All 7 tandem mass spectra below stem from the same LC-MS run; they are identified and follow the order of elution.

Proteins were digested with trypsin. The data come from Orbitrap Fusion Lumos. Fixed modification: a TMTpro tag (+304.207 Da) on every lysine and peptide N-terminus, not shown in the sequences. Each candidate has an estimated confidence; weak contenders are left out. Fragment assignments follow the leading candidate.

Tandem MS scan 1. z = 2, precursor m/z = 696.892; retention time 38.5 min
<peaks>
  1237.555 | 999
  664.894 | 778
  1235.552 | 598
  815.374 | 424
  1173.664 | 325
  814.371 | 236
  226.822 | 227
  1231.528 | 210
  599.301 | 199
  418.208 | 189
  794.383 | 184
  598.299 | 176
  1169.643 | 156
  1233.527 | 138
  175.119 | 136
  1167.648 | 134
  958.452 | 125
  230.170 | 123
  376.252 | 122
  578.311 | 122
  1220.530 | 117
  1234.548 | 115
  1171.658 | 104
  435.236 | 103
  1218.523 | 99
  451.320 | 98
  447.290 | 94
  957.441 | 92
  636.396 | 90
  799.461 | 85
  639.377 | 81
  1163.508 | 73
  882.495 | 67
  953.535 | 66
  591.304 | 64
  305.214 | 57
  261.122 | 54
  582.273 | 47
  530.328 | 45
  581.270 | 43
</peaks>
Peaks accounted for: 664.89 prec-CH4SO²⁺ | 376.25 b1 | 451.32 y1 | 447.29 b2 | 636.40 y3 | 799.46 y4 | 882.50 y5-CH4SO | 953.54 y6-CH4SO | 305.21 tag ion | 530.33 b3-CH4SO
Ranking:
1. AAM[Oxidation]YGQK 0.90
Stretches of unproven order: G5-Q6
Apparently also in the isolation window: SADSEYPYR (2+), giving 175.12 y1 | 435.24 y3 | 578.31 b3 | 598.30 y4 | 794.38 b5 | 814.37 y6

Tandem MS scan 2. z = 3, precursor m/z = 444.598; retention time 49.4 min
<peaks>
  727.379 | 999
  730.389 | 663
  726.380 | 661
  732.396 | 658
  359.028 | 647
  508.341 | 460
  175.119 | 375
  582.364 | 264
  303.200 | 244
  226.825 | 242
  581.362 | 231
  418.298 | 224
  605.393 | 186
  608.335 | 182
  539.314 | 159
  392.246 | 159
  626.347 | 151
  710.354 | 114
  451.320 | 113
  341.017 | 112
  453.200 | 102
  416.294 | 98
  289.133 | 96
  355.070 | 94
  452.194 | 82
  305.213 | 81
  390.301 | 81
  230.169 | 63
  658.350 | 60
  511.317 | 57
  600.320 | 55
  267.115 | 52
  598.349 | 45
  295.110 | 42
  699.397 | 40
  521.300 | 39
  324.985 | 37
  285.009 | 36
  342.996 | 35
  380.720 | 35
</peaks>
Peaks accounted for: 508.34 y2 | 303.20 y3²⁺ | 605.39 y3 | 608.34 b3-H2O | 539.31 b2 | 392.25 b1 | 626.35 b3 | 451.32 y1 | 305.21 tag ion | 511.32 a2 | 598.35 a3 | 521.30 b2-H2O
Ranking:
1. SFSTPGK 0.99
Stretches of unproven order: none

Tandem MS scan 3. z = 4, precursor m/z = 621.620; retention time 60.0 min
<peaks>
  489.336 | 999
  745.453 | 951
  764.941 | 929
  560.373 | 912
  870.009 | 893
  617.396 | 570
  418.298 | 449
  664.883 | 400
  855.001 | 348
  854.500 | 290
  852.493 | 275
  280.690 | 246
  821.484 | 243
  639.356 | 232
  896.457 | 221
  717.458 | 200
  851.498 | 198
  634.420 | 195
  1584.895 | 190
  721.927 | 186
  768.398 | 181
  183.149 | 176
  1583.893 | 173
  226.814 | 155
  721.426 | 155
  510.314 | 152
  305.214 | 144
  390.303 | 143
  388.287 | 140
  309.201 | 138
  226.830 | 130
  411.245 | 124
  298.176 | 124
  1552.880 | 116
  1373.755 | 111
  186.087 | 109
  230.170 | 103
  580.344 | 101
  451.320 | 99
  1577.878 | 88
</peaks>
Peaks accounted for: 489.34 b2 | 745.45 b5 | 764.94 y10²⁺ | 560.37 b3 | 870.01 y12²⁺ | 617.40 b4 | 418.30 b1 | 664.88 y8²⁺ | 821.48 y11²⁺ | 639.36 y5 | 896.46 y7 | 717.46 a5 | 721.93 y9²⁺ 13C | 768.40 y6 | 721.43 y9²⁺ | 510.31 y4 | 305.21 tag ion | 390.30 a1 | 411.25 y3 | 298.18 int. PLS | 186.09 int. GQ | 580.34 y12³⁺
Ranking:
1. IAAGQPLSIKQEEVHVR 0.99
Stretches of unproven order: H15-R17

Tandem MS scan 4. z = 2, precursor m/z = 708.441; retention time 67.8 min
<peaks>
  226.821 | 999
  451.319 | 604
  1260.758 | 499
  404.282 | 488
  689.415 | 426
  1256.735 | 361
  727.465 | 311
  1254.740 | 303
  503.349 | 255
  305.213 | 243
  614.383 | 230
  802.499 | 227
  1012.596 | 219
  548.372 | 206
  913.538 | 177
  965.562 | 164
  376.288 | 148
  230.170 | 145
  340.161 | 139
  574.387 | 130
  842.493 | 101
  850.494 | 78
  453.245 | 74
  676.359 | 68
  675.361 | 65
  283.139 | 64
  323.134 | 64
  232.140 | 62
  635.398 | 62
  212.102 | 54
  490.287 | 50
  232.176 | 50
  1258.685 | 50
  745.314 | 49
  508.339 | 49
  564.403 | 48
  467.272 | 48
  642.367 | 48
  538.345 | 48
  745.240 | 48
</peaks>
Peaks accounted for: 451.32 y1 | 404.28 b1 | 689.42 b4 | 727.47 y3 | 503.35 b2 | 305.21 tag ion | 614.38 y2 | 802.50 b5 | 1012.60 y6 | 913.54 y5 | 965.56 b6 | 376.29 a1 | 574.39 b3 | 842.49 y4
Ranking:
1. VVADLYK 0.99
Stretches of unproven order: none

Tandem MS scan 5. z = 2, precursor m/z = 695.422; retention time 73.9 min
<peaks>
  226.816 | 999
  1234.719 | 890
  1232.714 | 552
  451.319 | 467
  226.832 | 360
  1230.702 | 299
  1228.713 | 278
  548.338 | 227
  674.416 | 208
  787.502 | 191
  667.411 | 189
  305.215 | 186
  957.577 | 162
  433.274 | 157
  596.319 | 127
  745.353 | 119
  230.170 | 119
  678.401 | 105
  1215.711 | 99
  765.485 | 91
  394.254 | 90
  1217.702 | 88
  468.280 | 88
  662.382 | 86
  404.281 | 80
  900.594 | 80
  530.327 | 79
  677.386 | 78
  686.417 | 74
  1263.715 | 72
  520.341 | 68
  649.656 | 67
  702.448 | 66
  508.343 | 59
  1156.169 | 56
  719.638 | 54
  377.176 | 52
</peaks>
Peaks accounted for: 674.42 b3 | 787.50 b4 | 305.22 tag ion | 957.58 y8 | 433.27 b1 | 1215.71 b8 | 900.59 b5 | 686.42 prec-H2O²⁺ | 377.18 y3
Ranking:
1. QLQILLSDR 0.90
Stretches of unproven order: L2-Q3, S7-D8

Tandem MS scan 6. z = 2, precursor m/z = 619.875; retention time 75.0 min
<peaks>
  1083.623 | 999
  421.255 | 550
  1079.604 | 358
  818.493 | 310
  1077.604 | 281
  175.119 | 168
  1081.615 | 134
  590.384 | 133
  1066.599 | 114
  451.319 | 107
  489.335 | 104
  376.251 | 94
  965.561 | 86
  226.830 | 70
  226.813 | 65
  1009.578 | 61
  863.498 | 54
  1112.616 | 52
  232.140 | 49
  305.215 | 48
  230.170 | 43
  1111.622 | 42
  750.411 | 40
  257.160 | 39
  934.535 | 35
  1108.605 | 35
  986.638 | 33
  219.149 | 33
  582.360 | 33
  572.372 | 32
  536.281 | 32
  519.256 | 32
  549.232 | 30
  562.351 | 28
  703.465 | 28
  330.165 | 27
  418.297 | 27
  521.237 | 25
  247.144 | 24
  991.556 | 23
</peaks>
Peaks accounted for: 421.26 y3 | 818.49 b5 | 175.12 y1 | 590.38 b3 | 489.34 b2 | 376.25 b1 | 965.56 b6 | 863.50 y7 | 305.22 tag ion | 750.41 y6 | 257.16 y2-NH3 | 572.37 b3-H2O | 536.28 y4 | 519.26 y4-NH3 | 703.47 b4 | 330.17 int. TID
Ranking:
1. AITIDFVR 0.99
Stretches of unproven order: none

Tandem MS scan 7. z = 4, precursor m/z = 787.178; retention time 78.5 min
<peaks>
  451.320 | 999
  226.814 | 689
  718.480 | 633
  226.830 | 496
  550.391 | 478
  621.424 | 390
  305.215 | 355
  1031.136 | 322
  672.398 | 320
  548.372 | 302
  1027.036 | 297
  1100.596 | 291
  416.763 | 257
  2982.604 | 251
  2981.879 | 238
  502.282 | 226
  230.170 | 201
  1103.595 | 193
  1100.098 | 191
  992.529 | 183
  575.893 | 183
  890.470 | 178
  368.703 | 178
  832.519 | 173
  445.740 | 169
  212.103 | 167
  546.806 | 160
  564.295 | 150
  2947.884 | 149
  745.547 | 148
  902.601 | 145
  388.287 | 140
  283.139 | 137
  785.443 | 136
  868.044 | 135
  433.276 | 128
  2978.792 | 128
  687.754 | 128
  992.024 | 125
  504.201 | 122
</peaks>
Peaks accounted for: 451.32 y1 | 550.39 y2 | 621.42 y3 | 305.22 tag ion | 672.40 b4-CH4SO | 1027.04 b17²⁺ | 416.76 y5²⁺ | 890.47 b6-H2O | 832.52 y5 | 283.14 int. PNA | 433.28 b1
Ranking:
1. QVGM[Oxidation]ATLAVPIHNAEEAFNPNAVK 0.90
Stretches of unproven order: V2-A17, F18-N19, P20-N21